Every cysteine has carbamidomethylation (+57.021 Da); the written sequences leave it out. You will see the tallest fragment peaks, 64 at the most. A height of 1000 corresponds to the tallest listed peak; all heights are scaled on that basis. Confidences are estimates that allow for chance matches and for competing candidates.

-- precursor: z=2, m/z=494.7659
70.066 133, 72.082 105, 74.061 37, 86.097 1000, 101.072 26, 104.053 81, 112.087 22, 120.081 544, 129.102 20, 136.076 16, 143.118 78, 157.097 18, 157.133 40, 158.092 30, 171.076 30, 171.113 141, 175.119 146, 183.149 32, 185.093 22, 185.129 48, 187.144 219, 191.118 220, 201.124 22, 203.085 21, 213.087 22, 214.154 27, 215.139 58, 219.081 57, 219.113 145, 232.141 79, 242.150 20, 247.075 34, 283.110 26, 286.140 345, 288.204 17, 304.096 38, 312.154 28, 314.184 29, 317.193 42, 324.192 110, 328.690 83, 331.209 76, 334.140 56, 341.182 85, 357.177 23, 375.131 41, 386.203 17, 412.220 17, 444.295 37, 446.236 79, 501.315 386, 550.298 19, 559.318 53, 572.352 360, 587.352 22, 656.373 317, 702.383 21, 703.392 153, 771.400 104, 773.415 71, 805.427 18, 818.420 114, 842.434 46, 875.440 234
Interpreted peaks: imm(V) at 72.082; imm(L/I) at 86.097; imm(M) at 104.053; imm(R-17) at 112.087; internal-VG-28 at 129.102; a2 at 143.118; internal-VG at 157.097; y1-17 at 158.092; b2 at 171.113; y1 at 175.119; internal-MA at 203.085; internal-DM-28 at 219.081; y2 at 232.141; internal-AGL at 242.150; internal-DM at 247.075; b3 at 286.140; internal-GDM at 304.096; y3-17 at 314.184; y3 at 331.209; internal-GDMA at 375.131; y4 at 444.295; y5 at 501.315; y6 at 572.352; y7 at 703.392; y8 at 818.420; y9 at 875.440
Best hit: LGDMAGLVGR
Est. probability: 99%
Mods: none
Formula: C41H73N13O13S
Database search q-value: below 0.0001
Protein match: SseB protein N-terminal domain-containing protein (Pden_1237, A1B1E8)
Measured neutral mass: 987.517 Da
Order taken from the database: none

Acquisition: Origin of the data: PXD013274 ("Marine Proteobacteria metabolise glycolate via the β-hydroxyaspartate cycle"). Biological source: Paracoccus denitrificans PD1222. Sample details: strain: PD1222; material: cells; time: mid-exponential phase; extract: SDS lysate, tryptic peptides (SP3). Enzymatic digestion was performed using trypsin. Acquisition instrument: Q Exactive.